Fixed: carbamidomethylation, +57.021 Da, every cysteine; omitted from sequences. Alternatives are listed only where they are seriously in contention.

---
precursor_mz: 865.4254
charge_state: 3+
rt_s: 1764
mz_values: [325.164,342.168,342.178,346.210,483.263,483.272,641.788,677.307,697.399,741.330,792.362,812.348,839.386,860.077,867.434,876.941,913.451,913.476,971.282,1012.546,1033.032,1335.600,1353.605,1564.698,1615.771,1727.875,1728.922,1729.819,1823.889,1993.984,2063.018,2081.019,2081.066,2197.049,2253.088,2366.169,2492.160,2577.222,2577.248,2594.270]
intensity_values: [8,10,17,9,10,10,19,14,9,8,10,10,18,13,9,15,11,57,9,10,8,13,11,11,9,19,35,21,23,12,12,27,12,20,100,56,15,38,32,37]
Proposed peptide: NNLGDSAVAHSESAQTVTDTIHAQK
Match probability: 99%
Mods: none
Calculated monoisotopic mass: 2593.2368 Da
Mass error: +6.8 ppm
Share of listed intensity explained: 56%
Cleavages seen: 15 of 24
Observed mass: 2593.254 Da
Order not shown by the fragments: G4-D5, A7-V8, S11-S13, T18-D19, T20-I21, A23-K25
Matched peaks: b3 = 342.18, y3 = 346.21, y4 = 483.26, b13 2+ = 641.79, b14 2+ = 677.31, y6 = 697.40, b15 2+ = 741.33, y16 2+ = 876.94, y8 = 913.48, y9 = 1012.55, b14-H2O = 1335.60, b14 = 1353.61, b16-H2O = 1564.70, y15 = 1615.77, y17 = 1823.89, y19 = 1993.98, y20-H2O = 2063.02, y20 = 2081.02, y22 = 2253.09, y23 = 2366.17

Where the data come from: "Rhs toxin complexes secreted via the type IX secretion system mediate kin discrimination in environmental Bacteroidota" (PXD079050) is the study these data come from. The sample comes from Chryseobacterium nematophagum. Digestion: trypsin. Data were collected on timsTOF HT.